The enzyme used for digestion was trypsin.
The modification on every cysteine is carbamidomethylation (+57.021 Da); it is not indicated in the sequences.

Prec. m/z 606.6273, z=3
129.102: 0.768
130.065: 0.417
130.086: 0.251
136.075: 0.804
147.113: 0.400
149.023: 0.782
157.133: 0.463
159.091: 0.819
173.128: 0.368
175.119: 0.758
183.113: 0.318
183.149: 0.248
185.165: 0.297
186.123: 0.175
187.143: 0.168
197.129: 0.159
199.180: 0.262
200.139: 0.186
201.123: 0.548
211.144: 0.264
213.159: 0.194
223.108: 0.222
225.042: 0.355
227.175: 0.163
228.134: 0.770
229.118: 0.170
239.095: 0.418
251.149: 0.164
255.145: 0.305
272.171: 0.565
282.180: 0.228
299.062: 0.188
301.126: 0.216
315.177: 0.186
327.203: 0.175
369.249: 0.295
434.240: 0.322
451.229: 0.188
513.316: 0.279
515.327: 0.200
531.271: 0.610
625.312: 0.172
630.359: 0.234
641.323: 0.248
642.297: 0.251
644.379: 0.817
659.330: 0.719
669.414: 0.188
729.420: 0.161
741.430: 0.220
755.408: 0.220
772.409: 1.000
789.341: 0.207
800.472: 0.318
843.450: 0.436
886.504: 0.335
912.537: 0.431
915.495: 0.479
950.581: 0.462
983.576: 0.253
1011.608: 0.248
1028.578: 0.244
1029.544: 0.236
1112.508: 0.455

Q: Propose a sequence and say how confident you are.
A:
* LAEM[+15.9949]AQEWALQCVPR (99%)

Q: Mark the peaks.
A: 175.119 y1, 272.171 y2, 186.123 y3^2, 531.271 y4, 659.330 y5, 772.409 y6, 843.450 y7, 789.341 b7, 255.145 y2-17, 642.297 b6-18, 157.133 a2, 159.091 W immonium